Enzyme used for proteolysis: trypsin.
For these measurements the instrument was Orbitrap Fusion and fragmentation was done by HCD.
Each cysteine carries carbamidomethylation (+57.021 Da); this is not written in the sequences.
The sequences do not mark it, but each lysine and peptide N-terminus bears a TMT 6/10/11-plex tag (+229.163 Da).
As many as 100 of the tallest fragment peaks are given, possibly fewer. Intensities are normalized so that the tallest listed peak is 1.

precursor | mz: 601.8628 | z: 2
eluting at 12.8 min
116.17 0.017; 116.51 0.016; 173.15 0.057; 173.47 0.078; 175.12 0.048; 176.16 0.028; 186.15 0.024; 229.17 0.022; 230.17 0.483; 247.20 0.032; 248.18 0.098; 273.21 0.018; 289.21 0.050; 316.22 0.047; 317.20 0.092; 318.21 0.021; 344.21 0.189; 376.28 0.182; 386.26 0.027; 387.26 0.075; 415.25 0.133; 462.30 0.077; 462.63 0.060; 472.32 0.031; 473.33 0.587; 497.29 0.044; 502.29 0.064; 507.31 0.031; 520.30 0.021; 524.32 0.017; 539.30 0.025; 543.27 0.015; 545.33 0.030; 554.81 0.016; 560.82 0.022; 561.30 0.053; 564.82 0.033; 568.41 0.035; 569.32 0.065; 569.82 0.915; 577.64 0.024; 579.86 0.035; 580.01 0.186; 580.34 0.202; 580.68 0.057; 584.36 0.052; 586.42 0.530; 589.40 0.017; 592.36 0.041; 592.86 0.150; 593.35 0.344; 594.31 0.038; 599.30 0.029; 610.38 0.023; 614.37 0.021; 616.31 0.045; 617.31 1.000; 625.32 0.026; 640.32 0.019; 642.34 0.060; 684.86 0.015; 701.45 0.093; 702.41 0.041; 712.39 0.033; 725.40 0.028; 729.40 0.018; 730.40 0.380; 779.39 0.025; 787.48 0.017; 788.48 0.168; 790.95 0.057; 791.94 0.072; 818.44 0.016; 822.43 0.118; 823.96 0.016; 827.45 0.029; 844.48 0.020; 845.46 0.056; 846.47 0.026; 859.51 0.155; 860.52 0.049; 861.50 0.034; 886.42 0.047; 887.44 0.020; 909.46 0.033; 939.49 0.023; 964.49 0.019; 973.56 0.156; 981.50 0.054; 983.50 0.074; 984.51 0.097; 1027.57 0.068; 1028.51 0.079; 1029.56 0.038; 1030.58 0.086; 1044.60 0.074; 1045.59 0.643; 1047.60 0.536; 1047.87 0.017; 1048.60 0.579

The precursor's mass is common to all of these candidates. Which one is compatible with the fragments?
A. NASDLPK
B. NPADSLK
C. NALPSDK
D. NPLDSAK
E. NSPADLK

A: NASDLPK.

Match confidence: 0.99
Ion assignments: whole tag (230.17); a1 (316.22); b1 (344.21); y1 (376.28); a2 (387.26); b2 (415.25); y2 (473.33); b3 (502.29); y3-H2O (568.41); y3 (586.42); precursor-H2O++ (592.86); precursor-NH3++ (593.35); b4-H2O (599.30); b4 (617.31); y4 (701.45); b5-H2O (712.39); b5 (730.40); y5 (788.48); b6 (827.45); y6 (859.51)